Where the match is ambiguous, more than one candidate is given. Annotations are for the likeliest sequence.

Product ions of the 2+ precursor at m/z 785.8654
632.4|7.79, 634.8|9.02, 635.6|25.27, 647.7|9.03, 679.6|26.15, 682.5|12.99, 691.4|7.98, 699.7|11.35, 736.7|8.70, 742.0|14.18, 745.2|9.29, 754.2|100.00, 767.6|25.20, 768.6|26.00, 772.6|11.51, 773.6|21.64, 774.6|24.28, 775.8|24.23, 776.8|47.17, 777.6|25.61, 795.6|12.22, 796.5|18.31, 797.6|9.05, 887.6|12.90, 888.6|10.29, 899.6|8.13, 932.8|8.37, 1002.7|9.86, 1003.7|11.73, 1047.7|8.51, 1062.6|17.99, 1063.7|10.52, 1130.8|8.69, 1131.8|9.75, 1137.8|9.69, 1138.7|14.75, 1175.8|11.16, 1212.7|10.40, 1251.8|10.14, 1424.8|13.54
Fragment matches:
precursor-H2O^2+: 776.8
y11^2+: 679.6
b12: 1424.8
y7: 795.6
b10: 1212.7
y12^2+: 736.7
y9: 1047.7
y8: 932.8
y6: 632.4
Peptide call: VNYM(+15.99)DHYASDLVK
Confidence: 99%
PTMs: oxidation on M4 | Chemical formula: C69H103N17O23S | Bonds covered: 8 of 12 | Measured neutral mass: 1569.716 Da | Residues the ladder does not order: Y3-M4, A8-D10, L11-V12

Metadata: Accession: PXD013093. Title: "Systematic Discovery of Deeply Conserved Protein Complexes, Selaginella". Sampled organism(s): Selaginella moellendorffii. Sample conditions: run type: fraction series; material: green tissue; extract: native protein extract, size exclusion chromatography; fraction: SEC fraction 26. Proteins were cut into peptides with trypsin. The experiment used Orbitrap Fusion Lumos as its mass spectrometer. Fragment tolerance: 0.5 m/z.